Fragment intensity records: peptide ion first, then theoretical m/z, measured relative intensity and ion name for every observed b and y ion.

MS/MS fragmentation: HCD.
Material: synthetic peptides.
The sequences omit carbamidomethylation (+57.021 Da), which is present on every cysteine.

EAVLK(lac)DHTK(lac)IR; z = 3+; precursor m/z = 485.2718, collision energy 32
	175.119 (403) y(1)
	201.087 (435) b(2)
	288.203 (215) y(2)
	363.716 (146) y(5)^2
	421.230 (430) y(6)^2
	483.748 (49) b(8)^2
	488.319 (87) y(3)
	521.288 (999) y(7)^2
	577.830 (988) y(8)^2
	589.367 (136) y(4)
	627.364 (529) y(9)^2
	662.883 (49) y(10)^2
	726.426 (266) y(5)
	728.383 (402) b(6)
	841.453 (242) y(6)
	1041.569 (60) y(7)

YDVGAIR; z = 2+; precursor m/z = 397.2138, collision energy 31
	175.119 (243) y(1)
	208.634 (2) y(4)^2
	258.169 (21) y(5)^2
	279.098 (533) b(2)
	288.203 (80) y(2)
	359.240 (82) y(3)
	378.166 (19) b(3)
	416.262 (845) y(4)
	506.225 (8) b(5)
	515.330 (999) y(5)
	619.309 (7) b(6)
	630.357 (686) y(6)

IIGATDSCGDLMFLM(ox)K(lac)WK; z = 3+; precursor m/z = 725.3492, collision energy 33
	147.113 (904) y(1)
	227.175 (553) b(2)
	333.192 (325) y(2)
	355.234 (345) b(4)
	533.308 (443) y(3)
	680.344 (568) y(4)
	793.428 (480) y(5)
	940.496 (999) y(6)
	1071.537 (295) y(7)

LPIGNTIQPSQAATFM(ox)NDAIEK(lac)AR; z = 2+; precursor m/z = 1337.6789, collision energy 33
	175.119 (776) y(1)
	211.144 (708) b(2)
	246.156 (265) y(2)
	324.228 (173) b(3)
	381.250 (298) b(4)
	446.272 (502) y(3)
	495.293 (330) b(5)
	575.315 (421) y(4)
	596.340 (999) b(6)
	688.399 (230) y(5)
	709.424 (340) b(7)
	759.436 (986) y(6)
	837.483 (513) b(8)
	1282.610 (248) y(10)
	1454.694 (187) y(12)
	1525.732 (205) y(13)
	1740.822 (232) y(15)
	1837.875 (494) y(16)
	1965.933 (205) y(17)

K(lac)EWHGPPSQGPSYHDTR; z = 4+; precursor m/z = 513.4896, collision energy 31
	175.119 (210) y(1)
	264.630 (220) y(4)^2
	276.167 (999) y(2)
	327.156 (342) b(4)^2
	330.166 (178) b(2)
	355.666 (387) b(5)^2
	389.678 (40) y(6)^2
	391.194 (316) y(3)
	404.193 (402) b(6)^2
	415.527 (107) y(11)^3
	438.204 (193) y(7)^2
	447.878 (209) y(12)^3
	452.719 (27) b(7)^2
	466.715 (391) y(8)^2
	512.571 (139) y(14)^3
	516.245 (54) b(3)
	528.253 (381) y(4)
	530.744 (43) y(9)^2
	560.265 (9) b(9)^2
	574.260 (262) y(10)^2
	588.775 (116) b(10)^2
	592.597 (46) b(15)^3
	617.612 (81) y(16)^3
	622.786 (632) y(11)^2
	626.280 (57) b(16)^3
	653.304 (102) b(4)
	671.313 (85) y(12)^2
	691.316 (96) y(5)
	699.823 (64) y(13)^2
	710.326 (526) b(5)
	768.353 (54) y(14)^2
	778.348 (144) y(6)
	807.378 (139) b(6)
	875.401 (186) y(7)
	888.392 (8) b(15)^2
	932.422 (220) y(8)
	1060.481 (71) y(9)
	1119.522 (9) b(9)
	1147.513 (56) y(10)
	1176.543 (42) b(10)
	1244.565 (26) y(11)

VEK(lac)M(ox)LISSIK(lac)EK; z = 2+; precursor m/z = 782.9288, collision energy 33
	147.113 (144) y(1)
	229.118 (163) b(2)
	276.155 (110) y(2)
	382.213 (86) y(6)^2
	429.234 (411) b(3)
	476.271 (388) y(3)
	576.270 (158) b(4)
	589.356 (121) y(4)
	668.873 (210) y(10)^2
	676.388 (236) y(5)
	689.354 (117) b(5)
	733.395 (39) y(11)^2
	763.420 (999) y(6)
	802.438 (38) b(6)
	876.504 (646) y(7)
	989.588 (661) y(8)
	1136.623 (314) y(9)
	1336.739 (87) y(10)